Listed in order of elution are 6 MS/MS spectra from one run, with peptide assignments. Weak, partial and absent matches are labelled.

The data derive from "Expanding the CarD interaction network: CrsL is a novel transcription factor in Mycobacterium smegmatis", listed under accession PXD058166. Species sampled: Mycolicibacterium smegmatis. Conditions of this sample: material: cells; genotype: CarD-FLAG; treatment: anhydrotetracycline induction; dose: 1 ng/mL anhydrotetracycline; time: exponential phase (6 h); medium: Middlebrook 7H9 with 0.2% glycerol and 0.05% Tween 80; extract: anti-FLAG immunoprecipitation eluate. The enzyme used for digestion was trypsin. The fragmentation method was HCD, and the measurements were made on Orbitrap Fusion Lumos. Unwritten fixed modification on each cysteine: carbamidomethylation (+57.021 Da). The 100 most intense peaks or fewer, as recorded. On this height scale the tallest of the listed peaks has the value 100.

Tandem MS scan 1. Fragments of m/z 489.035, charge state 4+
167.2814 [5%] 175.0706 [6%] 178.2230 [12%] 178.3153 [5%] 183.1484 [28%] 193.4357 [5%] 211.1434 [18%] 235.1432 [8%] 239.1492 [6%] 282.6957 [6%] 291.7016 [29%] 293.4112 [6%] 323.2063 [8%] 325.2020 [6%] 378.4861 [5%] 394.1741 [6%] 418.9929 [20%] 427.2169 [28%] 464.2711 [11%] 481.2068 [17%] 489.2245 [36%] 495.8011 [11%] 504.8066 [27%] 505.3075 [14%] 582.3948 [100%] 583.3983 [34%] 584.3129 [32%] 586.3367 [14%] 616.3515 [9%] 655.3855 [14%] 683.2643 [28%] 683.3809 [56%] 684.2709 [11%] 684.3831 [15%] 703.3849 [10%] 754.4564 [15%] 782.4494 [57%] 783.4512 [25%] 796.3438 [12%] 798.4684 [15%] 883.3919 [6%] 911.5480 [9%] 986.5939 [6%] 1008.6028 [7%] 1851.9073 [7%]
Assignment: no peptide assigned

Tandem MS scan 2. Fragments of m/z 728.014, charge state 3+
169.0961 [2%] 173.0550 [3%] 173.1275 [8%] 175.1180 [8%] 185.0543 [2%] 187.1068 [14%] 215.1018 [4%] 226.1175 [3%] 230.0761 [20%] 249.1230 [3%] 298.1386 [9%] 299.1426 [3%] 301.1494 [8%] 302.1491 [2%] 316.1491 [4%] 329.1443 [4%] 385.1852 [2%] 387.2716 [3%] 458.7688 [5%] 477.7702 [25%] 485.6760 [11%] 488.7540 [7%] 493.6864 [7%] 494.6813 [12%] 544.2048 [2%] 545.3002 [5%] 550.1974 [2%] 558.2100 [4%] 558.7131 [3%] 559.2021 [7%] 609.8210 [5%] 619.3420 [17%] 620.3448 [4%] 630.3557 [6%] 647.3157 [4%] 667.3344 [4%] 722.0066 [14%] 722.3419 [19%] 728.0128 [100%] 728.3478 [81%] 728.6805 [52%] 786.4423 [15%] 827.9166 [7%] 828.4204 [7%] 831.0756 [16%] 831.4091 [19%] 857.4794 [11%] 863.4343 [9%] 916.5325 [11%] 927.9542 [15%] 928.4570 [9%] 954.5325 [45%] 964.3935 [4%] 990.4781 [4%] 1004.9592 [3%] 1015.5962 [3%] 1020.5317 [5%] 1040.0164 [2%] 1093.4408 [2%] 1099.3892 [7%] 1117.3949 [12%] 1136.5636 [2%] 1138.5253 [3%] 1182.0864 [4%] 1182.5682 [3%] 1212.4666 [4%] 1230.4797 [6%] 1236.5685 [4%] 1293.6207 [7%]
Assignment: VFSREDDDELPAGVNELVR with a sodium ion in place of a proton (+21.982 Da) (unlocalised)
Assignment confidence: highly likely
Fragment ions: {"175.12": "y1", "226.12": "PAG internal", "387.27": "y3", "477.77": "y9++", "558.21": "b9++", "558.71": "b9++ M+1", "609.82": "y11++", "630.36": "y5", "667.33": "y12++", "722.01": "precursor-H2O+++", "722.34": "precursor-H2O+++ M+1", "728.01": "precursor+++", "728.35": "precursor+++ M+1", "728.68": "precursor+++ M+2", "786.44": "y7", "857.48": "y8", "954.53": "y9", "964.39": "b8"}

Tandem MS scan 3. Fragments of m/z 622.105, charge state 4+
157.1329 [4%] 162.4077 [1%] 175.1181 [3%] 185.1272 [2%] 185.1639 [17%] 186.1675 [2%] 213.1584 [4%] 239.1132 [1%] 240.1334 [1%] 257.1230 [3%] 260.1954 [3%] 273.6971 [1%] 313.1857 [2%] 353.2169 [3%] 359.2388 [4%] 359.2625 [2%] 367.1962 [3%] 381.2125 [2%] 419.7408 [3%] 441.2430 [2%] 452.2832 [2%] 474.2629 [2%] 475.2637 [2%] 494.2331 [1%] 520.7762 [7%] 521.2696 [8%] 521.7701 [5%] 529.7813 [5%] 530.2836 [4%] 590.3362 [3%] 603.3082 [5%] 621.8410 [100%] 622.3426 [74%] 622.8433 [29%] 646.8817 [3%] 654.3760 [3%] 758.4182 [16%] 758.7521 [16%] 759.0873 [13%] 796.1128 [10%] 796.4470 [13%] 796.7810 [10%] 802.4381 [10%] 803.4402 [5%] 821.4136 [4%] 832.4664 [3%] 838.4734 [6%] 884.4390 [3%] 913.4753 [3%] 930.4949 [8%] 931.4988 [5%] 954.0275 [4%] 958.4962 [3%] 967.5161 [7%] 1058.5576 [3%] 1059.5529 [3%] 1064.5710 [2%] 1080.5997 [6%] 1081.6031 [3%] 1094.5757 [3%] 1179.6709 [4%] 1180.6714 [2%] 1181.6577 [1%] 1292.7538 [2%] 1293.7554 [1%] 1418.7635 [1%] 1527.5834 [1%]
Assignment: VIN[-17.0265]GLVDKGNTVIVIEHNLDVIK
Assignment confidence: more likely than not
Fragment ions: {"185.16": "a2", "186.17": "a2 M+1", "213.16": "b2", "260.20": "y2", "359.26": "y3", "367.20": "b4", "381.21": "IN[-17.0265]GL internal", "419.74": "y7++", "494.23": "IEHN internal", "590.34": "y10++", "646.88": "y11++", "758.42": "y21+++", "758.75": "y21+++ M+1", "759.09": "y21+++ M+2", "796.11": "y22+++", "796.45": "y22+++ M+1", "796.78": "y22+++ M+2", "832.47": "y15++", "838.47": "y7", "954.03": "y17++", "967.52": "y8", "1080.60": "y9", "1081.60": "y9 M+1", "1094.58": "b11", "1179.67": "y10", "1180.67": "y10 M+1", "1292.75": "y11", "1293.76": "y11 M+1"}

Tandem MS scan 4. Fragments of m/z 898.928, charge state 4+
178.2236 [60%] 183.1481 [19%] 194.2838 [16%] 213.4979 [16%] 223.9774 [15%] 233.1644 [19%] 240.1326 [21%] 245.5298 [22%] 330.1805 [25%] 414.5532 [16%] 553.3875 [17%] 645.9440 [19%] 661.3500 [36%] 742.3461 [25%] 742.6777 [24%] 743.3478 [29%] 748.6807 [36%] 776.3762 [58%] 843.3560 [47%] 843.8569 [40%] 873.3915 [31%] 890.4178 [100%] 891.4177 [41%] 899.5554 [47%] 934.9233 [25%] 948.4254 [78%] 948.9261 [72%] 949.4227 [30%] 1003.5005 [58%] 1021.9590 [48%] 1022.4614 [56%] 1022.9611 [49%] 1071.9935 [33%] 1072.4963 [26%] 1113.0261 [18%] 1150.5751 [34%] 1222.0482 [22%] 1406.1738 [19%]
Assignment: ASVDECKDKDMTYAAPLFVTAEFINN[+0.9840]NTGEIK
Assignment confidence: more likely than not
Other contenders: ASVDECKDKDMTYAAPLFVTAEFINNN[+0.9840]TGEIK, less likely
Localization is not certain.
Fragment ions (first sequence): {"240.13": "b3-H2O", "661.35": "y6", "776.38": "y7", "843.36": "b15++", "843.86": "b15++ M+1", "873.39": "y8-NH3", "890.42": "y8", "891.42": "y8 M+1", "948.43": "b17++", "948.93": "b17++ M+1", "949.42": "b17++ M+2", "1003.50": "y9", "1021.96": "b18++", "1022.46": "b18++ M+1", "1022.96": "b18++ M+2", "1150.58": "y10", "1222.05": "b22++"}

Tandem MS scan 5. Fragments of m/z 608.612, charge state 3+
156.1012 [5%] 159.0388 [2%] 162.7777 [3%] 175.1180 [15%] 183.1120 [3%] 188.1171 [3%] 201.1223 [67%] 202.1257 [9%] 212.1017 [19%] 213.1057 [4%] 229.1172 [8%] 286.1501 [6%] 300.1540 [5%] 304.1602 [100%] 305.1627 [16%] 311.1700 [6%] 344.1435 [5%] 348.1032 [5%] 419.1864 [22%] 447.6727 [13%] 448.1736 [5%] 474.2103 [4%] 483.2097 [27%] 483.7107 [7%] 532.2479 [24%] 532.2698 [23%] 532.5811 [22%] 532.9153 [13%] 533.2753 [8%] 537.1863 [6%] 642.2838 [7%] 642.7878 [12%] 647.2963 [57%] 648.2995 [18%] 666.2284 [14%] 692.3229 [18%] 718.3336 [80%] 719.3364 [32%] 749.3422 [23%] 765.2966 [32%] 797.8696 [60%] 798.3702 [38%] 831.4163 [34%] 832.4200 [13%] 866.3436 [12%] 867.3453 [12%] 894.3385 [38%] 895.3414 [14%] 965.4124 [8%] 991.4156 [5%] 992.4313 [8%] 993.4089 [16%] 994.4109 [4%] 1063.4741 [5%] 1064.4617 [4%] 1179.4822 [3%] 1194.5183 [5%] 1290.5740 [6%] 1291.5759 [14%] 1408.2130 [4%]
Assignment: DIPNVSDEVLADLDER, carrying an aluminium ion in place of three protons (+23.958 Da) at an undetermined site
Assignment confidence: highly likely
Fragment ions: {"175.12": "y1", "201.12": "a2", "202.13": "a2 M+1", "212.10": "PN internal", "213.11": "PN internal M+1", "229.12": "b2", "286.15": "y2-H2O", "300.15": "LAD internal", "304.16": "y2", "305.16": "y2 M+1", "311.17": "PNV internal", "344.14": "DLD internal", "419.19": "y3", "532.27": "y4", "533.28": "y4 M+1", "537.19": "PNVSD[+23.9581] internal", "647.30": "y5", "648.30": "y5 M+1", "666.23": "PNVSD[+23.9581]E internal", "718.33": "y6", "719.34": "y6 M+1", "765.30": "b7", "831.42": "y7", "832.42": "y7 M+1", "866.34": "a8", "867.35": "a8 M+1", "894.34": "b8", "895.34": "b8 M+1", "965.41": "a9", "993.41": "b9", "994.41": "b9 M+1"}

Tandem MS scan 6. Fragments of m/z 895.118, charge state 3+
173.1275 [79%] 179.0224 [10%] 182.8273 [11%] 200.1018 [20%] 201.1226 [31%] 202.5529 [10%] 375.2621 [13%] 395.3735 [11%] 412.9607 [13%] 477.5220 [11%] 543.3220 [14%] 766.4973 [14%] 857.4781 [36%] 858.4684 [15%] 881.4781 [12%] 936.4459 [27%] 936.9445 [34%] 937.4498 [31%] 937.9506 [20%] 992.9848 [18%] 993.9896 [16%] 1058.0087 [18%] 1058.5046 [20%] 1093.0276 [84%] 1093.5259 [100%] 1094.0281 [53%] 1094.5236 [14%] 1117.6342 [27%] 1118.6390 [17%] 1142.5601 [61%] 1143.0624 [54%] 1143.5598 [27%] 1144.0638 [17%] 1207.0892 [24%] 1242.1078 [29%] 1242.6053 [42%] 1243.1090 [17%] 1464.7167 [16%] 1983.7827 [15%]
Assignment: SIAQVAELSIADCADFLNSLTLGPR with a sodium ion in place of a proton (+21.982 Da); the site is not settled
Assignment confidence: about even
Fragment ions: {"173.13": "a2", "200.10": "AQ internal", "201.12": "b2", "543.32": "y5", "857.48": "y8", "936.45": "y17++", "936.94": "y17++ M+1", "937.45": "y17++ M+2", "937.95": "y17++ M+3", "992.98": "y18++", "1093.03": "y20++", "1093.53": "y20++ M+1", "1094.03": "y20++ M+2", "1094.52": "y20++ M+3", "1117.63": "y10", "1118.64": "y10 M+1", "1142.56": "y21++", "1143.06": "y21++ M+1", "1143.56": "y21++ M+2", "1144.06": "y21++ M+3", "1242.11": "y23++", "1242.61": "y23++ M+1", "1243.11": "y23++ M+2"}